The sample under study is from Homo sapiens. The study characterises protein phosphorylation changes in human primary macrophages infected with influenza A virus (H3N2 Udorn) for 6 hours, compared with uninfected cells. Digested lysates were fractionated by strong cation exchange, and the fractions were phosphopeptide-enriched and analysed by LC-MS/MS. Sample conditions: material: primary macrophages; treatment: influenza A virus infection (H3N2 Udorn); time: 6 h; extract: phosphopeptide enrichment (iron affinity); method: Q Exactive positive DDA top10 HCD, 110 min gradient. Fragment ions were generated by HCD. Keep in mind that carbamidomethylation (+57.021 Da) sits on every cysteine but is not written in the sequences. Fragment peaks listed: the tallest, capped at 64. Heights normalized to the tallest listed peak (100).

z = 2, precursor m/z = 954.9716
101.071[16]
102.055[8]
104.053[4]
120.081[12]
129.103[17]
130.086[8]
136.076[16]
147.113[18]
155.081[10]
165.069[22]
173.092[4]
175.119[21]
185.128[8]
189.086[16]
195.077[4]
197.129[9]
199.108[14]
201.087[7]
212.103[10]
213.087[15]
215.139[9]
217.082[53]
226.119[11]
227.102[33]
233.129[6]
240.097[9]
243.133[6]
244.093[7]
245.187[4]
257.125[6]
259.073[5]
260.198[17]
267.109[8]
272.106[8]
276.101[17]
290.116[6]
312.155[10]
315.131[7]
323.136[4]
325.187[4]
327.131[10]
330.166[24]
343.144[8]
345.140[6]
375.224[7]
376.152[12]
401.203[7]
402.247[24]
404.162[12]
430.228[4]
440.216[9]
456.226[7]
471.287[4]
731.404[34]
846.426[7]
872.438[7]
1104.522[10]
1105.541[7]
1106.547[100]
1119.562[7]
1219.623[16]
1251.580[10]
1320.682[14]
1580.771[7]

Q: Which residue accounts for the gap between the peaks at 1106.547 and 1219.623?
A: A difference of 113.076 is observed; it matches leucine or isoleucine (L/I), residue mass 113.084.

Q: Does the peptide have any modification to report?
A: No.

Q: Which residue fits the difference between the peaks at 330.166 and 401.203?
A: The residue mass of alanine (A) is 71.037, which matches the gap of 71.037.

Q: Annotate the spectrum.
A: 101.071: immonium Q | 102.055: immonium E | 104.053: immonium M | 136.076: immonium Y | 175.119: y1 | 185.128: int(IA) | 189.086: a2 | 197.129: int(TL-H2O) | 215.139: int(TL) | 217.082: b2 | 243.133: int(EI) | 244.093: int(DQ) | 272.106: int(GMT-H2O) | 290.116: int(GMT) | 312.155: b3-H2O | 330.166: b3 | 376.152: int(PYD) | 401.203: b4 | 402.247: y3 | 440.216: b5-H2O | 731.404: y6 | 846.426: y7 | 1106.547: y9 | 1219.623: y10 | 1320.682: y11

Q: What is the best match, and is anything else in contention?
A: {"SEIAGMTLPYDTLDQVR": "99%"}

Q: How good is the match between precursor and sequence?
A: The calculated m/z equals 954.9722; accordingly, the error equals -0.6 ppm.

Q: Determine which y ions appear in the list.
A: y1, y3, y6, y7, y9, y10 and y11.

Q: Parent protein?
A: NADH-ubiquinone oxidoreductase 75 kDa subunit, mitochondrial (NDUFS1, P28331), residues 627 to 643.

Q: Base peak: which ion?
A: It is y9 at m/z 1106.547: the last 9 residues (PYDTLDQVR), charge 1+.